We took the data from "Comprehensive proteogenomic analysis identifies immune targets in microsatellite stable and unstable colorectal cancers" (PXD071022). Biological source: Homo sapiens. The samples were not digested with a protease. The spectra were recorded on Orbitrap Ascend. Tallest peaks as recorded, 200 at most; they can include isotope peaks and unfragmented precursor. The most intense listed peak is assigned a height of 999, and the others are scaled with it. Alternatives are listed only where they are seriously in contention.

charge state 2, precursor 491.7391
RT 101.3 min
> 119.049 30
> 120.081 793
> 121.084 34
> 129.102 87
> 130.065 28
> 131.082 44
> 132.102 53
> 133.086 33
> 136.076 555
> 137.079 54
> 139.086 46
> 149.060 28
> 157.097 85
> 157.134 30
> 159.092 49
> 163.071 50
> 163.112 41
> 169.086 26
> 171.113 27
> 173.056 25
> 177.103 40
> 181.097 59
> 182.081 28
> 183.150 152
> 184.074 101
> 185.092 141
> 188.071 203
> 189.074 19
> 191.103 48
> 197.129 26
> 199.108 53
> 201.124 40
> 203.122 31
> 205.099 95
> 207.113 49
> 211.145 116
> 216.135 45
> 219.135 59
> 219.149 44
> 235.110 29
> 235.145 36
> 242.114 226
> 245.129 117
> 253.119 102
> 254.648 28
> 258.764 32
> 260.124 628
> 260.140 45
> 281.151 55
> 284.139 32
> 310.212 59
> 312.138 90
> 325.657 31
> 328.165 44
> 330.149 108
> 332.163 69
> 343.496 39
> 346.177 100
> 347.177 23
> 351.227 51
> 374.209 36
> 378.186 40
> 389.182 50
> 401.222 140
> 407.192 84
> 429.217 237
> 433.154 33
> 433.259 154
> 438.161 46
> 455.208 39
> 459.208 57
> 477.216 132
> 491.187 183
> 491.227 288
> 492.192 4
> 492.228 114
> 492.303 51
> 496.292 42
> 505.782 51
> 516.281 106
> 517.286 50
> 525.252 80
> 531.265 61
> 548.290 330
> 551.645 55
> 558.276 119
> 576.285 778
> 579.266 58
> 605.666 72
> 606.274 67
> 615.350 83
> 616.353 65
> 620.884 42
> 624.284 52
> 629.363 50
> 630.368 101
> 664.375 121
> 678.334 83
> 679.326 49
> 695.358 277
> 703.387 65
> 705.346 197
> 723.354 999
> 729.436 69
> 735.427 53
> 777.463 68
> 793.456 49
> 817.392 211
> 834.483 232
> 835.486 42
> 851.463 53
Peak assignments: 163.071 is y2 +SG, 260.124 is y3 +P, 407.192 is y4 +F, 245.129 is b2 +FP, 346.177 is b3 +T, 477.216 is b4 +M, 576.285 is b5 +V, 723.354 is b6 +F, 242.114 is y3-H2O, 389.182 is y4-H2O, 817.392 is y8-H2O, 328.165 is b3-H2O, 459.208 is b4-H2O, 558.276 is b5-H2O, 705.346 is b6-H2O, 548.290 is a5, 695.358 is a6, 157.097 is PS-CO internal, 171.113 is PT-CO internal, 181.097 is PT-H2O internal, 185.092 is PS internal, 199.108 is PT internal, 312.138 is PTM-H2O internal, 330.149 is PTM internal, 332.163 is TMV internal, 378.186 is MVF internal, 429.217 is PTMV internal, 120.081 is immonium F, 121.084 is immonium F isotope, 347.177 is b3 isotope
Peptide call: FPTMVFPSG, secure, 99%
Formula: C47H67N9O12S
Theoretical neutral mass: 981.4630 Da
Mass error: +0.7 ppm
Share of listed intensity explained: 52%
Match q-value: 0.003
Order taken from the database: F1-P2, S8-G9